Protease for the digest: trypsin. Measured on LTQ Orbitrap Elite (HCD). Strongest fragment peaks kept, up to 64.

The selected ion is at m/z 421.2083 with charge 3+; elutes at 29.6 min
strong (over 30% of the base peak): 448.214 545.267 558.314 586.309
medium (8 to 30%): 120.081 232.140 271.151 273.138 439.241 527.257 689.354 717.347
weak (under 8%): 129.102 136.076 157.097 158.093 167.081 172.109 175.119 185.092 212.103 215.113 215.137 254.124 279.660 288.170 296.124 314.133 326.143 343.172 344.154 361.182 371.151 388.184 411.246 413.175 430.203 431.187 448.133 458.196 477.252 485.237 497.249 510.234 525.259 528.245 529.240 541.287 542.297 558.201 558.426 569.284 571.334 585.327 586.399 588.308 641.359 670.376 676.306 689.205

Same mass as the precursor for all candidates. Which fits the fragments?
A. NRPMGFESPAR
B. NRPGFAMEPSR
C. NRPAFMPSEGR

Selected: C, NRPAFMPSEGR.

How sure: 99%
Fragment assignments: [(120.081, "immonium F"), (157.097, "internal PS-CO"), (158.093, "y1-NH3+"), (167.081, "internal PS-H2O"), (175.119, "y1+"), (185.092, "internal PS"), (215.113, "y2-NH3+"), (232.140, "y2+"), (254.124, "b2-NH3+"), (271.151, "b2+"), (273.138, "y5++"), (296.124, "internal PSE-H2O"), (314.133, "internal PSE"), (343.172, "y3-H2O+"), (344.154, "y3-NH3+"), (361.182, "y3+"), (411.246, "a4+"), (430.203, "y4-H2O+"), (431.187, "y4-NH3+"), (439.241, "b4+"), (448.214, "y4+"), (527.257, "y5-H2O+"), (528.245, "y5-NH3+"), (545.267, "y5+"), (558.314, "a5+"), (569.284, "b5-NH3+"), (586.309, "b5+"), (676.306, "y6+"), (689.354, "a6+"), (717.347, "b6+")]